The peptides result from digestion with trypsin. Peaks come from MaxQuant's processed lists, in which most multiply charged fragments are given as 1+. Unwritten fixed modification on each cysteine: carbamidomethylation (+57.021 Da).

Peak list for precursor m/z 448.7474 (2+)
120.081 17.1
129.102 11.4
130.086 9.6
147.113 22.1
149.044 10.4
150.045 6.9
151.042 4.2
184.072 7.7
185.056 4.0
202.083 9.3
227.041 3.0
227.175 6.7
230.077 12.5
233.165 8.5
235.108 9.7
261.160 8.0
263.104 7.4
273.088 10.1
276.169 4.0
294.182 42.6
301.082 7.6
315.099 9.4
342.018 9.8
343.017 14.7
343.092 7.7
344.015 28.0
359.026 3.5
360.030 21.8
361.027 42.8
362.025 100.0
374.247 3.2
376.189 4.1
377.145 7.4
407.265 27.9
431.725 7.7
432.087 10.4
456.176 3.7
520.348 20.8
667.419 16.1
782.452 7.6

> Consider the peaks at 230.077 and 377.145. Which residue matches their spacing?
The gap comes to 147.068. The residue that fits is phenylalanine (F), residue mass 147.068.

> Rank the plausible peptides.
NDFLLFK [99%]

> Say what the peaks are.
{"y1+": 147.11, "y2+": 294.18, "y3+": 407.27, "y4+": 520.35, "y5+": 667.42, "y6+": 782.45, "b2+": 230.08, "b3+": 377.15, "y1-H2O+": 129.10, "y1-NH3+": 130.09, "y2-H2O+": 276.17, "a2+": 202.08, "int(DFL)": 376.19, "imm F": 120.08}

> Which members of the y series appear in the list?
y1, y2, y3, y4, y5 and y6.